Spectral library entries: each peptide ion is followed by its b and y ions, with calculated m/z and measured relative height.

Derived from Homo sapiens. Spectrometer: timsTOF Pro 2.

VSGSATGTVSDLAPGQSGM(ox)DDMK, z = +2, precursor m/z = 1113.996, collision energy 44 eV
278.153	100	y2
393.180	64	y3
402.198	81	b5
503.246	81	b6
508.207	41	y4
560.267	72	b7
661.315	67	b8
712.264	90	y6
760.384	45	b9
799.296	86	y7
847.416	17	b10
927.355	50	y8
962.443	71	b11
984.376	41	y9
1075.527	88	b12
1081.429	64	y10
1146.564	19	b13
1152.466	21	y11
1566.677	17	y15

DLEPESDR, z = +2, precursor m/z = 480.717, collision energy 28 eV
229.118	20	b2
358.161	8	b3
377.178	19	y3
506.221	18	y4
603.273	100	y5
732.316	30	y6

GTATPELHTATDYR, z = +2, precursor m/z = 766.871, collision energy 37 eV
331.161	31	b4
338.182	100	y2
554.257	75	y4
557.257	39	b6
625.294	75	y5
670.341	20	b7
726.342	92	y6
807.400	39	b8
863.401	34	y7
976.485	16	y8
1195.559	17	b12
1202.580	31	y10
1374.665	16	y12